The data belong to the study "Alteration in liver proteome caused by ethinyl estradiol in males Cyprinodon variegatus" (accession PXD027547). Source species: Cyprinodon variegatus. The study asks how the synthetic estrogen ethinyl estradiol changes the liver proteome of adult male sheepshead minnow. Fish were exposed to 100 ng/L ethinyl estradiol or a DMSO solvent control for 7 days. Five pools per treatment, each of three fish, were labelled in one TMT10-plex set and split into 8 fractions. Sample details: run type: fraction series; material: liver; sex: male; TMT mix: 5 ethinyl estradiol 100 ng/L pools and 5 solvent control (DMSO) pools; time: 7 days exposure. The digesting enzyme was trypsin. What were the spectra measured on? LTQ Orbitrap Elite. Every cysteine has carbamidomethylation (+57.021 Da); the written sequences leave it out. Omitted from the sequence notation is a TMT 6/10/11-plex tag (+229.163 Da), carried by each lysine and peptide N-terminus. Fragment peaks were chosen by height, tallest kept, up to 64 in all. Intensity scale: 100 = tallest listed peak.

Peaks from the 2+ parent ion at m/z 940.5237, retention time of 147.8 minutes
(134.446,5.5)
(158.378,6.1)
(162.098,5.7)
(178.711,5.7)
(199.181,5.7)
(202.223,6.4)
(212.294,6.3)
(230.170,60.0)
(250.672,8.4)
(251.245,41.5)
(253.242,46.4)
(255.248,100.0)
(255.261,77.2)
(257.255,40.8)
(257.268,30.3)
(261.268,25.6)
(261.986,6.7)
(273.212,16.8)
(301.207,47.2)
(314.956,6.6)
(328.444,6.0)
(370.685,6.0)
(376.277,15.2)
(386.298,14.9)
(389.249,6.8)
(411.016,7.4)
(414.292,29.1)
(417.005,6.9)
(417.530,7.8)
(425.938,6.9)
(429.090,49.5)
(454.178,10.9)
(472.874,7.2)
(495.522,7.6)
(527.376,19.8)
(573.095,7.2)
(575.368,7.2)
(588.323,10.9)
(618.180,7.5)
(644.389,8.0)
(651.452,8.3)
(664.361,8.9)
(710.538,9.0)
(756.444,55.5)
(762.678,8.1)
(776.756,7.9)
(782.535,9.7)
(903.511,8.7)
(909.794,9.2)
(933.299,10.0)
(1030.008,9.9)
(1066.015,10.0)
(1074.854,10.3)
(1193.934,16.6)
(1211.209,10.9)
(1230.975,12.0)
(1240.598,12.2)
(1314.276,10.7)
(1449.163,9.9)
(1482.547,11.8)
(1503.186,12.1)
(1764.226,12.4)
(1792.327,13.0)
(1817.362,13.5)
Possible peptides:
* ALLNDFVQDQMK | high
PTMs: only the fixed ones | Calculated monoisotopic mass: 1879.0279 Da | Precursor error: +2.6 ppm | Explained intensity: 24% | Bonds covered: 6 of 11 | Protein match: UDP-glucuronosyltransferase (A0A3Q2CS43) | Residues the ladder does not order: N4-D5, V7-M11
Annotated peaks: 230.170 intact tag, 273.212 a1, 301.207 b1, 376.277 y1, 386.298 a2, 414.292 b2, 527.376 b3, 756.444 b5, 903.511 b6